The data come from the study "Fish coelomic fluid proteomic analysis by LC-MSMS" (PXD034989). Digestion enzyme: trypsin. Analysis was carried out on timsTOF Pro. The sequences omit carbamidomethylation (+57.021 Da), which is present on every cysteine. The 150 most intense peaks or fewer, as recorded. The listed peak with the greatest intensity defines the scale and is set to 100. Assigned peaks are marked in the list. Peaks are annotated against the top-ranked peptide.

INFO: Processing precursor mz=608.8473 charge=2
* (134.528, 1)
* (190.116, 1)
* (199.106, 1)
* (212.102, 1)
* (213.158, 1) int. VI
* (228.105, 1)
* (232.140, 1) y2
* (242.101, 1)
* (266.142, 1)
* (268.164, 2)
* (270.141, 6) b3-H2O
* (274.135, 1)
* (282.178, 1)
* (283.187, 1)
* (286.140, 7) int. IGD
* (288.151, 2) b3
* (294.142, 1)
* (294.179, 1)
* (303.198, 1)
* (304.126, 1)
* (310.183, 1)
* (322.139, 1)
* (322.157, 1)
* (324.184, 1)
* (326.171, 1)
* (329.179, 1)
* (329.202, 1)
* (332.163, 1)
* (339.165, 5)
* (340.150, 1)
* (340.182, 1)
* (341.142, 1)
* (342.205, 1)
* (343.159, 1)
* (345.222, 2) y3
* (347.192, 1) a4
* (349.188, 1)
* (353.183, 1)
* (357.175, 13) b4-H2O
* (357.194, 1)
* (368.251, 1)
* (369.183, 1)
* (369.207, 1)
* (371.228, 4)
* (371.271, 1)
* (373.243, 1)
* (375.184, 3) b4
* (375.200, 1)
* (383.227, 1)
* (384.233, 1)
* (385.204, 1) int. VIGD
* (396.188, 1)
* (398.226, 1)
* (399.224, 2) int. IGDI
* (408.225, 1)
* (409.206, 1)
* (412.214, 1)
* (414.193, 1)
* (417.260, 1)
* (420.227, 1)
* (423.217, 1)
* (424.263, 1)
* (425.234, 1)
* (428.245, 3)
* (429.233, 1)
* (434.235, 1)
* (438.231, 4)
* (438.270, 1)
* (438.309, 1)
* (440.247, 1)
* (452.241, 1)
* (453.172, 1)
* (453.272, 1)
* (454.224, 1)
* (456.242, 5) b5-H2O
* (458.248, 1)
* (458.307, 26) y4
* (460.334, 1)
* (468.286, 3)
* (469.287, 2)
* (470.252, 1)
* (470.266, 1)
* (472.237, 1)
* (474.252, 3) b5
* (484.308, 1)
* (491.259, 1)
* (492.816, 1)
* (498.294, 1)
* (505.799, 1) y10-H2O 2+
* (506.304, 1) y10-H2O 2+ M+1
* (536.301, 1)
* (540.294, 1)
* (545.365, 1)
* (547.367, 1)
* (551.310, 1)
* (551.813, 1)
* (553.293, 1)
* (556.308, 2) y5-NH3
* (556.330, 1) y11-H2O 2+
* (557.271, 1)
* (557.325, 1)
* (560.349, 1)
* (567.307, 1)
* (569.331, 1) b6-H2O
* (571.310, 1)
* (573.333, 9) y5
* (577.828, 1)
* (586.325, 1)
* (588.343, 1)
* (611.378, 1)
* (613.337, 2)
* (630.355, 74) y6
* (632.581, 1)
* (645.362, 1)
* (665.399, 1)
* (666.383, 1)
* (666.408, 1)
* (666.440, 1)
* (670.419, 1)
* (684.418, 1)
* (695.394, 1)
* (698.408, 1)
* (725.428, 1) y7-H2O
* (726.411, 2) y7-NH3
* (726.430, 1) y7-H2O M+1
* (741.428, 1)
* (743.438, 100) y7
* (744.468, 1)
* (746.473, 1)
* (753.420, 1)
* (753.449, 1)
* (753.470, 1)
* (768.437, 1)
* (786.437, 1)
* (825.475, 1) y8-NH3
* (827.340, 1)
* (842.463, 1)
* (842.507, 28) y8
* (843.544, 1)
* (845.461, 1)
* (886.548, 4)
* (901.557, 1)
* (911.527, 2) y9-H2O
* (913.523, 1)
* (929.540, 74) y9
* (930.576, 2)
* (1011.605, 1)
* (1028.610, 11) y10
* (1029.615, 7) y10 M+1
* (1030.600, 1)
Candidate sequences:
  STVSVIGDILGR, 0.99
Modified residues: none
Theoretical neutral mass: 1215.6823 Da
Cleavages seen: 9 of 11
Stretches of unproven order: S1-T2, G11-R12